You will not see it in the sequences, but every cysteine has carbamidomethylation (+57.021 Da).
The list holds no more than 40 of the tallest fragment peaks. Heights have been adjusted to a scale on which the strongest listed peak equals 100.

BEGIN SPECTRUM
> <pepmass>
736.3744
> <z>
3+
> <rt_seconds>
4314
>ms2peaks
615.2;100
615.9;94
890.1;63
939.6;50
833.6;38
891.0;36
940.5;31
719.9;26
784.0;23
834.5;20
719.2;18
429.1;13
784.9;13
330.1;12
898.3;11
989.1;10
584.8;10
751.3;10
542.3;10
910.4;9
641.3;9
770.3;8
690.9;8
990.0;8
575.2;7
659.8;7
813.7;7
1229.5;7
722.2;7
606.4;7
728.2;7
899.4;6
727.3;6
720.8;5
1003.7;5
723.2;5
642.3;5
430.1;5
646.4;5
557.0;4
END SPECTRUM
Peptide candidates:
  DDVVLVEGVLDSAKEEYAQK | probable
Modified residues: none
Formula: C96H155N23O36
Calculated monoisotopic mass: 2206.1005 Da
Matched intensity: 39%
Bonds covered: 8 of 19
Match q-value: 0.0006
Precursor neutral mass: 2206.101 Da
Order taken from the database: V9-L10, D11-K20
Peak annotations: 330.1 b3; 429.1 b4; 430.1 b4 M+1; 542.3 b5; 584.8 y10^2; 641.3 b6 or y11^2; 659.8 y18^3; 690.9 y12^2; 719.2 y13^2; 770.3 b7; 784.0 y14^2; 833.6 y15^2; 890.1 y16^2; 939.6 y17^2; 989.1 y18^2

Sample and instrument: Cleaved with trypsin. Fragmentation by CID. Expect fragment mass errors of up to 0.5 m/z.